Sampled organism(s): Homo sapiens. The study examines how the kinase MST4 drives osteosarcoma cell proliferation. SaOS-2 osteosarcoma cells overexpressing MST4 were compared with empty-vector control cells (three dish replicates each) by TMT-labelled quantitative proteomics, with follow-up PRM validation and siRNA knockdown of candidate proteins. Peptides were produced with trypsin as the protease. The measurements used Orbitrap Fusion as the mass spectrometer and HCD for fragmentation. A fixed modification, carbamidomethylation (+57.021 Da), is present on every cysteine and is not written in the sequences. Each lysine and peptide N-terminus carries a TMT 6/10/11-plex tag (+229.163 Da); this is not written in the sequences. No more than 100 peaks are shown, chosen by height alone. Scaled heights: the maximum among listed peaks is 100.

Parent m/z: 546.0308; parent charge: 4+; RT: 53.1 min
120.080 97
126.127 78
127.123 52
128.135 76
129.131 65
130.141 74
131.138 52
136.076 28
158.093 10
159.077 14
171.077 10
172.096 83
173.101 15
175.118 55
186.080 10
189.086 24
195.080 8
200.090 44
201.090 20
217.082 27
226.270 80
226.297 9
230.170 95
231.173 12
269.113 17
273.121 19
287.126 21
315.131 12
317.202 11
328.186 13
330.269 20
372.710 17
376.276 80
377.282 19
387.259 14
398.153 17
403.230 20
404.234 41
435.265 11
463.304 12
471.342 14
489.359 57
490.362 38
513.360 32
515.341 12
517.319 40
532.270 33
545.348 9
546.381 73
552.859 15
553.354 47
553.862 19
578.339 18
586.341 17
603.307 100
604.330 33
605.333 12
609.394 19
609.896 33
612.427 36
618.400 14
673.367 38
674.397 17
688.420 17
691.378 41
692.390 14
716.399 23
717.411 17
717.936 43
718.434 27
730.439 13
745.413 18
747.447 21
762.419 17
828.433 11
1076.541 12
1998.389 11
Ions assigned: 175.118 (y(1)); 403.230 (y(3)); 532.270 (y(4)); 603.307 (y(5)); 716.399 (y(6)); 317.202 (b(1)); 404.234 (b(2)); 517.319 (b(3)); 691.378 (b(5)); 762.419 (b(6)); 1076.541 (b(9)); 158.093 (y(1)-NH3); 273.121 (y(2)-NH3); 586.341 (b(4)-H2O); 673.367 (b(5)-H2O); 315.131 (internal-QAD); 120.080 (F immonium); 230.170 (whole tag); 126.127 (reporter); 127.123 (reporter); 128.135 (reporter); 129.131 (reporter); 130.141 (reporter); 131.138 (reporter); 231.173 (whole tag iso1)
Assignment: SSLSSAQADFNQLAELDR (firm)
Modified residues: only the fixed ones
Chemical formula: C89[13C]4H150N25[15N]O34
Error: +1.3 ppm
Matched intensity: 46%
Cleavages seen: 11 of 17
Neutral mass: 2180.094 Da